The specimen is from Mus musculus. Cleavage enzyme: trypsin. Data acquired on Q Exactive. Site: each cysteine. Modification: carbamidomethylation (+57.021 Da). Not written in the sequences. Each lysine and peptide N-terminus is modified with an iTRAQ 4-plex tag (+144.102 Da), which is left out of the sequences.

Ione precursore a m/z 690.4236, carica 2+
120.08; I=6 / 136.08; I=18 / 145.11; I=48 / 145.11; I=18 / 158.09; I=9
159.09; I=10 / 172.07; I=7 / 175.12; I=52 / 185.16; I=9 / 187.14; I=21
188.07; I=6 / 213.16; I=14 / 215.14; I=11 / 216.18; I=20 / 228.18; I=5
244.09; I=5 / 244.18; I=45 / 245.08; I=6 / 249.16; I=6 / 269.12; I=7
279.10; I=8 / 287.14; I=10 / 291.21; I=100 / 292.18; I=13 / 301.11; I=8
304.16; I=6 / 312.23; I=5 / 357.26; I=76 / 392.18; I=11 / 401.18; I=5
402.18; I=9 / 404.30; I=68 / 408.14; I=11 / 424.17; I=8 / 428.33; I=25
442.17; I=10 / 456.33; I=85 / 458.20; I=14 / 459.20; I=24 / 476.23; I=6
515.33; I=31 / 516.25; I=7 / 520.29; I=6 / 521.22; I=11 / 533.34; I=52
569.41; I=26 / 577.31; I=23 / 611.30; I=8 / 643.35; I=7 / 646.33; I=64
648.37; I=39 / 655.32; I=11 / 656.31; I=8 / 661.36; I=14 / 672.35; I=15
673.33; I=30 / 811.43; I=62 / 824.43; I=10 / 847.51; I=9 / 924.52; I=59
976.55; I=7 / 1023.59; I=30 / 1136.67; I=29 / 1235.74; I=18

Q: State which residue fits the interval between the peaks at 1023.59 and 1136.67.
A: Difference 113.08, in line with leucine or isoleucine (L/I) (residue mass 113.08).

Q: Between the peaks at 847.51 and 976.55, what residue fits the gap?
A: gap=129.04; residue=glutamate (E); residue mass=129.04

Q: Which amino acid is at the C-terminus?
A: K, that is, lysine.

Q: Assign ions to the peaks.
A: {"291.21": "y1", "404.30": "y2", "533.34": "y3", "648.37": "y4", "811.43": "y5", "924.52": "y6", "1023.59": "y7", "1136.67": "y8", "244.18": "b1", "357.26": "b2", "456.33": "b3", "569.41": "b4", "847.51": "b6", "976.55": "b7", "515.33": "y3-H2O", "216.18": "a1", "428.33": "a3", "185.16": "internal LV-CO", "213.16": "internal LV", "245.08": "internal DE", "279.10": "internal YD", "392.18": "internal LYD", "408.14": "internal YDE", "521.22": "internal LYDE", "136.08": "immonium Y", "145.11": "whole tag"}

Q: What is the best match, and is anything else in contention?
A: VLVLYDEIK
P(correct): 99%

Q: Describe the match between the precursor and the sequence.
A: m/z calculated: 690.4230. Resulting error: +0.8 ppm.

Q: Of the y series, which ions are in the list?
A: y1, y2, y3, y4, y5, y6, y7 and y8.

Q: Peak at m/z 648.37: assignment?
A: The signal at m/z 648.37 is annotated y4: the last 4 residues (DEIK), charge 1+.

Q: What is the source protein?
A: ADP/ATP translocase 1 (Slc25a4, P48962), residues 287 to 295 (not unique: other genes encoding it, 1).